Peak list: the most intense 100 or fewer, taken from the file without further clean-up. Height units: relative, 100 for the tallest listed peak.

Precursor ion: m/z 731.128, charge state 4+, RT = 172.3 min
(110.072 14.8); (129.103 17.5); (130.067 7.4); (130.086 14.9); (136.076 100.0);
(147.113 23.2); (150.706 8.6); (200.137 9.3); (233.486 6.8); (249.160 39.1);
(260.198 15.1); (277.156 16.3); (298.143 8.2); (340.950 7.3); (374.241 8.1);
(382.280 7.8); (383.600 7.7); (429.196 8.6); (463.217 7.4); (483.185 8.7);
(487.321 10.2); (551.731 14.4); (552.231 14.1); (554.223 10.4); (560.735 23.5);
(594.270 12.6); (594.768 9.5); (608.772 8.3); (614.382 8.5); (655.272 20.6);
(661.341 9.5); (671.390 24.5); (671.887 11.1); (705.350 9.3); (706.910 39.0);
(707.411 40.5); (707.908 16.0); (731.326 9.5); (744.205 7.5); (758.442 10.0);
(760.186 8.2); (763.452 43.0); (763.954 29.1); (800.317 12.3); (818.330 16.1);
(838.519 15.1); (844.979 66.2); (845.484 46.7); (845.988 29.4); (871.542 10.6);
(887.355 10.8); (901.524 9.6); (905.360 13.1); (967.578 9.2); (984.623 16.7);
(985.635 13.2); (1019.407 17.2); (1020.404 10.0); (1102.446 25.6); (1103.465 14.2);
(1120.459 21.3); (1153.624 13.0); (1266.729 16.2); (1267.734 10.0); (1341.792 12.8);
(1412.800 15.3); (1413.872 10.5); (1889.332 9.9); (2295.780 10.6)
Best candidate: N[+0.9840]ETHATYSNTLYLADEIIIRDLNIK
Estimated probability: 0.98
Elemental formula: C129H205N33O44
Explained intensity: 80%
Backbone bonds with an ion: 18 of 24
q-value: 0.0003
Observed mass: 2920.483 Da
Residues the ladder does not order: N1-H4, D15-I17, R20-D21
What each peak is: 136.076 = imm Y, 844.979 = y14^2, 845.484 = y14^2+i, 763.452 = y13^2, 707.411 = y12^2+i, 249.160 = int LY-28, 706.910 = y12^2, 845.988 = y14^2+2i, 763.954 = y13^2+i, 1102.446 = b10-18, 671.390 = y11^2, 560.735 = b10^2, 147.113 = y1, 1120.459 = b10, 655.272 = b6, 129.103 = y1-18, 1019.407 = b9, 984.623 = y8, 277.156 = int LY, 818.330 = b7, 707.908 = y12^2+2i, 1412.800 = y12, 260.198 = y2, 130.086 = y1-17, 110.072 = imm H, 551.731 = b10-18^2, 552.231 = b10-18^2+i, 985.635 = y8+i, 905.360 = b8, 1341.792 = y11, 800.317 = b7-18, 671.887 = y11^2+i, 887.355 = b8-18, 871.542 = y7, 554.223 = b5, 487.321 = y4, 1020.404 = b9+i, 758.442 = y6, 901.524 = y15^2, 967.578 = y8-17, 483.185 = b4, 429.196 = int LADE, 608.772 = b11-17^2, 374.241 = y3, 463.217 = int YLAD

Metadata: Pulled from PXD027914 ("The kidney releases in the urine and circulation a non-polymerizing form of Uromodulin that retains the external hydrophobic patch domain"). The sample was obtained from Homo sapiens. Sample conditions: material: urine; method: Orbitrap Exploris 480, FAIMS 3 compensation voltages, 180 min gradient. The proteins had been digested by trypsin. How were the ions fragmented? By HCD.